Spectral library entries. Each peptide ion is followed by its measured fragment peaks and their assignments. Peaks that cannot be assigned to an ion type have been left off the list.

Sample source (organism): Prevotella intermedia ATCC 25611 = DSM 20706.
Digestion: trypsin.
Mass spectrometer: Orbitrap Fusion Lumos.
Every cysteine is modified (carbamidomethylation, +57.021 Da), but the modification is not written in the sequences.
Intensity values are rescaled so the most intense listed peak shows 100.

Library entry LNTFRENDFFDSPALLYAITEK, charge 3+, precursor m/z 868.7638
120.080: 100 "imm F"
129.102: 55 "y1-H2O"
130.086: 9 "y1-NH3"
136.075: 53 "imm Y"
141.102: 14 "int. PA-CO"
147.113: 27 "y1"
169.097: 22 "int. PA"
185.092: 14 "int. SP"
197.128: 9 "int. IT-H2O"
200.140: 10 "a2"
215.139: 16 "int. IT"
228.134: 17 "b2"
249.159: 12 "int. LY-CO"
256.129: 10 "int. SPA"
277.155: 20 "int. LY"
282.181: 17 "int. PAL"
348.191: 12 "int. LYA"
377.204: 27 "y3"
490.286: 10 "y4"
561.324: 14 "y5"
629.367: 11 "int. PALLYA"
724.388: 29 "y6"
837.472: 31 "y7"
950.556: 18 "y8"
990.467: 58 "b8"
1021.592: 17 "y9"
1118.648: 37 "y10"
1120.507: 9 "b9-NH3"
1137.536: 29 "b9"
1399.624: 28 "b11"
1486.660: 19 "b12"
Assignment confidence: probable, 90%